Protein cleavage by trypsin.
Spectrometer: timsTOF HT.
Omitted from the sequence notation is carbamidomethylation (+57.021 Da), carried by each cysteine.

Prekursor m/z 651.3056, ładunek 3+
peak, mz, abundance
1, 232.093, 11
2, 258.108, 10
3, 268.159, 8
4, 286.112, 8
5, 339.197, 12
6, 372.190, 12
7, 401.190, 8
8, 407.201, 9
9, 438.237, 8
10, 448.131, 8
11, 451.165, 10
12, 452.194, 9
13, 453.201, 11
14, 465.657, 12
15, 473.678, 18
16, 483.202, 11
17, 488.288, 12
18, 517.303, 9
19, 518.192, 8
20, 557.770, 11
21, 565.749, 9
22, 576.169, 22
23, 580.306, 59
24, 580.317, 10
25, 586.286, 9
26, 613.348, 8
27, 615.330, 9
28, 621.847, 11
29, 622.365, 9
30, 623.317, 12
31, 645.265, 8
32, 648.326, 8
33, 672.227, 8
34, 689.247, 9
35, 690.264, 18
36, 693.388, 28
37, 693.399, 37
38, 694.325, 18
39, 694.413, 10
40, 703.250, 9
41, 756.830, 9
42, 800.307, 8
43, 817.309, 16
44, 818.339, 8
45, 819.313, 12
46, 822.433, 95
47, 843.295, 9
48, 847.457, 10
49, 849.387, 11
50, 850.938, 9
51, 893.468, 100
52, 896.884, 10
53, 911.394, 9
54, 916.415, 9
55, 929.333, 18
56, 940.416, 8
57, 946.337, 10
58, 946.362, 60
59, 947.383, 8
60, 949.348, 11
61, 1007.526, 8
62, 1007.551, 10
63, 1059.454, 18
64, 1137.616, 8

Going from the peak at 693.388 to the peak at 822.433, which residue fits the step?
Taking the difference yields 129.045, in agreement with glutamate (E), residue mass 129.043.

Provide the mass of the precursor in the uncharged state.
The expression (m/z − 1.00728) × 3 evaluates to 1950.895 Da.

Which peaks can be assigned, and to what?
internal QE at 258.108, y7-H2O++ at 438.237, internal DCEL at 518.192, b5 at 576.169, y4 at 580.306, y10-H2O++ at 623.317, b6-NH3 at 672.227, b6 at 689.247, y5 at 693.388, b7 at 817.309, y6 at 822.433, y7 at 893.468, b8-NH3 at 929.333, b8 at 946.362

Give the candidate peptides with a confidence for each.
NGDCELQELAEIYEIR
Assignment confidence: very high, 99%
Close rivals: nothing close

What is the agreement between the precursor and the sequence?
The m/z should be 651.3070 in theory, so the error is -2.2 ppm.